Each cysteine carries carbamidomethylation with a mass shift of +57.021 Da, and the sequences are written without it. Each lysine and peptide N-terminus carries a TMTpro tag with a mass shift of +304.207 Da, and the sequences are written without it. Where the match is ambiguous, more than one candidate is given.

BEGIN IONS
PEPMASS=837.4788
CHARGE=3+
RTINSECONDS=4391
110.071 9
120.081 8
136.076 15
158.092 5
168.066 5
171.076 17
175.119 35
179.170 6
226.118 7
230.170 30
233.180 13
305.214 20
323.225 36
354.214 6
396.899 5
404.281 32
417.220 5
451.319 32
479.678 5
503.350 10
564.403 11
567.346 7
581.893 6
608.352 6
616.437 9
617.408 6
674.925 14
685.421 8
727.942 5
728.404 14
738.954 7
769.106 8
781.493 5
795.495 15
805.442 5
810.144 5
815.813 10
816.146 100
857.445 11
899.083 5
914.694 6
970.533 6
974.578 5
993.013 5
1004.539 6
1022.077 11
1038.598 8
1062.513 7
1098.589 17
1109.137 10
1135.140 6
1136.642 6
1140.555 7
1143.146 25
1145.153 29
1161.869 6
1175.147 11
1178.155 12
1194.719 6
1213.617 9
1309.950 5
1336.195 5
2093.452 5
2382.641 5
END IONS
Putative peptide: VVLNKADQIETQQLM[Oxidation]R [99%]
Chemical formula: C96[13C]14H190N26[15N]4O33S
Monoisotopic mass: 2509.4183 Da
Intensity explained: 43%
Bonds covered: 11 of 15
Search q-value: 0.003
Neutral mass: 2509.415 Da
Order not shown by the fragments: N4-K5, E10-Q12, L14-M15
Ion assignments: y1 = 175.119 | y14^2 = 1004.539 | b1 = 404.281 | b2 = 503.350 | b3 = 616.437 | b5^2 = 581.893 | b6^2 = 617.408 | b7^2 = 674.925 | b8^2 = 738.954 | b9^2 = 795.495 | b12^2 = 974.578 | b13^2 = 1038.598 | y1-NH3 = 158.092 | y6-CH4SO = 728.404 | y7-CH4SO = 857.445 | y8-CH4SO = 970.533 | y9-CH4SO = 1098.589 | y10-CH4SO = 1213.617 | parent-CH4SO^3 = 816.146 | whole tag = 305.214

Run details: Sample origin: Homo sapiens. The peptides come from proteins digested with trypsin. Instrument: Orbitrap Exploris 480; fragmentation: HCD.